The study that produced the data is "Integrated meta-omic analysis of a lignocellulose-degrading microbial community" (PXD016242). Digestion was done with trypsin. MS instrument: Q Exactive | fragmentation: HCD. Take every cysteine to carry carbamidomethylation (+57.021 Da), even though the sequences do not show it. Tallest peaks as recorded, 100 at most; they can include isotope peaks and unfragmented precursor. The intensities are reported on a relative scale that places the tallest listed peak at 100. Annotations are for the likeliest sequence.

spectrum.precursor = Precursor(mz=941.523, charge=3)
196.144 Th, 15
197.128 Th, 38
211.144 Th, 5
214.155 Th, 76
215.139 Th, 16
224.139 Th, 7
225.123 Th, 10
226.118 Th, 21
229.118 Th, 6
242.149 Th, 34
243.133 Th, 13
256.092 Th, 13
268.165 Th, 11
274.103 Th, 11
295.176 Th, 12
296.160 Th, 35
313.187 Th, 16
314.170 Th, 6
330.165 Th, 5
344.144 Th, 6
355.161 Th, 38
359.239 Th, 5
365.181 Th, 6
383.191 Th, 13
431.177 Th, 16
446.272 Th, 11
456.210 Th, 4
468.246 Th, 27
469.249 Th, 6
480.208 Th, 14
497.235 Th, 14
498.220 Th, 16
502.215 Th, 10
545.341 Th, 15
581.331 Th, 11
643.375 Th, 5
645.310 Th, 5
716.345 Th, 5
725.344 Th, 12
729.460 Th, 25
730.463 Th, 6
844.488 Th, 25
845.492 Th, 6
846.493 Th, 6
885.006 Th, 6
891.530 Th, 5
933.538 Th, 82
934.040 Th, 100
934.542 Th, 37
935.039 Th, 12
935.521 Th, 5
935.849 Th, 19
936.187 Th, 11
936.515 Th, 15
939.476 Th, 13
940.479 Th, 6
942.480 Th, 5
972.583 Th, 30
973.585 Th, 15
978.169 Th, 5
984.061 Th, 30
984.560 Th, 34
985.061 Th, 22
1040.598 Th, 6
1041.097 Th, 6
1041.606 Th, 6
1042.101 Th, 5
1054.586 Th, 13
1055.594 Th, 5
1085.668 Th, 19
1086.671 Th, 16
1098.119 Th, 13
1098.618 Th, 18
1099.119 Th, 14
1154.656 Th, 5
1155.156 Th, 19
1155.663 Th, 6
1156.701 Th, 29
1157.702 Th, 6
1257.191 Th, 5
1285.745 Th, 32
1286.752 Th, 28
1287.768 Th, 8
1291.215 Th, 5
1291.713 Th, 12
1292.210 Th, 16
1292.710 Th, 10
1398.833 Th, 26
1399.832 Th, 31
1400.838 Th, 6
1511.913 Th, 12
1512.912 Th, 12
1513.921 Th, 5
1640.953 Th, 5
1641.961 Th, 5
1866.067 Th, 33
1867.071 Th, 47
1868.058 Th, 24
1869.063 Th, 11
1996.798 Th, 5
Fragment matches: y3 +AIR at 359.24; y4 +S at 446.27; y5 +V at 545.34; y7 +AL at 729.46; y8 +D at 844.49; y9 +K at 972.58; y10 +L at 1085.67; y11 +A at 1156.70; y12 +E at 1285.75; y12++ at 643.38; y13 +I at 1398.83; y14 +I at 1511.91; y15 +E at 1640.95; y16++ +Q at 885.01; y17 +P at 1866.07; y17++ at 933.54; y18++ +T at 984.06; y19++ +L at 1040.60; y20++ +D at 1098.12; y21++ +L at 1154.66; y24++ +ASD at 1291.22; b2 +QI at 242.15; b3 +A at 313.19; b2-H2O at 224.14; b2-NH3 at 225.12; b3-H2O at 295.18; b3-NH3 at 296.16; b4-NH3 at 383.19; b5-H2O at 497.24; b5-NH3 at 498.22; b7-H2O at 725.34; b9-H2O at 939.48; a2 at 214.16; parent-H2O+++ at 935.52; parent-NH3+++ at 935.85; int. LT-H2O at 197.13; int. LT at 215.14; int. PQ at 226.12; int. DL at 229.12; int. EI at 243.13; int. ASD-H2O at 256.09; int. ASD at 274.10; int. IEA at 314.17; int. DLT at 330.17; int. DLD at 344.14; int. PQE at 355.16; int. SDLD at 431.18; int. TPQE at 456.21; int. PQEI at 468.25; int. PQEII at 581.33; int. PQEI M+1 at 469.25; y7 M+1 at 730.46; y8 M+1 at 845.49; y8 M+2 at 846.49; y17++ M+1 at 934.04; y17++ M+2 at 934.54; y17++ M+3 at 935.04; parent-NH3+++ M+1 at 936.19; parent-NH3+++ M+2 at 936.52; b9-H2O M+1 at 940.48; y9 M+1 at 973.59; y18++ M+1 at 984.56; y18++ M+2 at 985.06; y19++ M+1 at 1041.10; y19++ M+2 at 1041.61; y19++ M+3 at 1042.10; y10 M+1 at 1086.67; y20++ M+1 at 1098.62; y20++ M+2 at 1099.12; y11 M+1 at 1157.70; y12 M+1 at 1286.75; y24++ M+1 at 1291.71; y24++ M+2 at 1292.21; y24++ M+3 at 1292.71; y13 M+1 at 1399.83; y13 M+2 at 1400.84; y14 M+1 at 1512.91; y14 M+2 at 1513.92; y15 M+1 at 1641.96; y17 M+1 at 1867.07; y17 M+2 at 1868.06; y17 M+3 at 1869.06
Putative IDs: {"QIASDLDLTPQEIIEALKDALVSAIR": "high"}
Molecular formula: C124H212N32O42
Explained intensity: 91%
Backbone bonds with an ion: 20 of 25
Source protein: Transcription termination/antitermination protein NusA (nusA, B5Y929)
Location: 19-44
Species: Coprothermobacter proteolyticus
Measured neutral mass: 2821.547 Da
Order not shown by the fragments: Q1-I2, S4-D5, A20-L21, A24-R26